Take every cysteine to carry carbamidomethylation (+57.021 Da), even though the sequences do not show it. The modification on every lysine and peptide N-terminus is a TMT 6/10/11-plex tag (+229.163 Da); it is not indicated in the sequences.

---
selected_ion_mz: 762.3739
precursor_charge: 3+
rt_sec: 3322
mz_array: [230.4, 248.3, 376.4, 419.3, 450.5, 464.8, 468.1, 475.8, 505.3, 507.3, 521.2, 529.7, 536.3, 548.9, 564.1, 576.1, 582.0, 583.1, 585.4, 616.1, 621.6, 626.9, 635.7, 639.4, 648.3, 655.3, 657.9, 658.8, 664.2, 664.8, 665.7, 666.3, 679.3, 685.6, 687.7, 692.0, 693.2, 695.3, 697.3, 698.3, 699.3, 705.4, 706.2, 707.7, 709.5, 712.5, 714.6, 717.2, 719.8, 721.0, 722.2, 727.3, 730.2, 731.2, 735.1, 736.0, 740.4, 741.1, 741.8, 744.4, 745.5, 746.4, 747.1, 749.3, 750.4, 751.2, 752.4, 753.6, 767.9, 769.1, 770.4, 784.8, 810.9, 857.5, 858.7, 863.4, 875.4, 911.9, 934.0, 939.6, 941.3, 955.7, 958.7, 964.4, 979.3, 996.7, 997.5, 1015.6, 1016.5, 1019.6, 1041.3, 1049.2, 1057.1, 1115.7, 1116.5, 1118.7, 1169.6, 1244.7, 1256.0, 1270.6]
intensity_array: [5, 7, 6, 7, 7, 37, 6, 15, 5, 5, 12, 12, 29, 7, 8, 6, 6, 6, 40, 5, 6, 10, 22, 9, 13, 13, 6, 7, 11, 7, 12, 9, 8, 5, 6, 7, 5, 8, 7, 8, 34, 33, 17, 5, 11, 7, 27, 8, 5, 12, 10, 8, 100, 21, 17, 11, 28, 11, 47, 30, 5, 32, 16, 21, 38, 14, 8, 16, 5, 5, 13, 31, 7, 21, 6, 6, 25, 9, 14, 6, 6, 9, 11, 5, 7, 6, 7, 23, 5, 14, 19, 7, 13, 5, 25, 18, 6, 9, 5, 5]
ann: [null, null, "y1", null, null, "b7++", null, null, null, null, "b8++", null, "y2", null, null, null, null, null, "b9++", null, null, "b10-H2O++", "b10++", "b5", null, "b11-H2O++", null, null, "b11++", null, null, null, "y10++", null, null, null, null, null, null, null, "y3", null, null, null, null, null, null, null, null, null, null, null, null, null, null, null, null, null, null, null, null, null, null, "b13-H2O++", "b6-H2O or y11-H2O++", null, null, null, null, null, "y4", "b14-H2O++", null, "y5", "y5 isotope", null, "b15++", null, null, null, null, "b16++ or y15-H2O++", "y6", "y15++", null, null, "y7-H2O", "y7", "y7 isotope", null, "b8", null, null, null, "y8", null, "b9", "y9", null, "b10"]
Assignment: GASHGECIQTGTSAYCK
ID confidence: 0.99
Molecular formula: C89[13C]8H155N25[15N]2O32S2 | Calculated mass: 2284.0982 Da | Precursor mass error: +0.7 ppm | Bonds covered: 12 of 16 | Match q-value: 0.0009 | Protein match: Tenascin (PAPYR_951, A0ABQ8UT77) | Location: 3108-3124

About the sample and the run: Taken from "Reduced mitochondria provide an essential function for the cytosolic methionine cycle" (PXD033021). The sample was prepared from Paratrimastix pyriformis. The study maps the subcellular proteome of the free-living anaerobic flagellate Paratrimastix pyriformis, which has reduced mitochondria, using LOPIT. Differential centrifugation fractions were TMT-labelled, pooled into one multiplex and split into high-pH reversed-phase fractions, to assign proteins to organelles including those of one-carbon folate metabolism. Sample conditions: material: cells; tmt channels: differential centrifugation subcellular fractions (LOPIT). The proteins were cleaved with trypsin. The peptide ions were fragmented by CID; the mass spectrometer was Orbitrap Fusion. The fragment scans are low resolution (about ±0.5 m/z).